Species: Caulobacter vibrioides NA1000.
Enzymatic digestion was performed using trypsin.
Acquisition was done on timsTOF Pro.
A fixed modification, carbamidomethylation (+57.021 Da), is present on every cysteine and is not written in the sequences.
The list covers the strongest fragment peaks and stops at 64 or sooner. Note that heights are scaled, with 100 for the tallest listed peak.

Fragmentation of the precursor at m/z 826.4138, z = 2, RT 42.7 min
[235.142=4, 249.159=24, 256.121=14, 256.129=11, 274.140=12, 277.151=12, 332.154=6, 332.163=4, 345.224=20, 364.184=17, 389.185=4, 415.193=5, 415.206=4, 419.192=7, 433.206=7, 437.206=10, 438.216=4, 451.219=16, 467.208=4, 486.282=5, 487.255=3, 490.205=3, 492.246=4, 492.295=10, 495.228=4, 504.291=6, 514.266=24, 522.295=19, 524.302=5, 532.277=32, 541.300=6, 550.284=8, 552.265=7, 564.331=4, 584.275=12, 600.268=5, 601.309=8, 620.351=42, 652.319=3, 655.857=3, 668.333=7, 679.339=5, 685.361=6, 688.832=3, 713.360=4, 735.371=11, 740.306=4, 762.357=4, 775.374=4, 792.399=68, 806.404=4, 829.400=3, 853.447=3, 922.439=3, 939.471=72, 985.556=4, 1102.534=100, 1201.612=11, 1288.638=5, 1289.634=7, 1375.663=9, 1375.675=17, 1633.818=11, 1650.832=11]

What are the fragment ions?
y3	345.224
y4	492.295
y6	620.351
y7	735.371
y8	792.399
y9	939.471
y10	1102.534
y11	1201.612
y11++	601.309
y12	1288.638
y13	1375.663
b2	277.151
b3	364.184
b4	451.219
b5	550.284
b6	713.360
y8-NH3	775.374
y9-NH3	922.439
y13-H2O++	679.339
b4-H2O	433.206
b5-H2O	532.277
a2	249.159
a5	522.295
int(SSV-H2O)	256.129
int(SSV)	274.140
int(SSVY)	437.206
y12 M+1	1289.634

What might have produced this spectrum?
YLSSVYFGDGAFGLR (99%)

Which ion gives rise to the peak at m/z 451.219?
The ion at m/z 451.219 is b4, corresponding to the first 4 residues (YLSS), charge 1+.

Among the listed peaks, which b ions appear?
b2, b3, b4, b5 and b6.

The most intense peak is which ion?
The ion y10 gives the peak at m/z 1102.534; it corresponds to the last 10 residues (YFGDGAFGLR), charge 1+.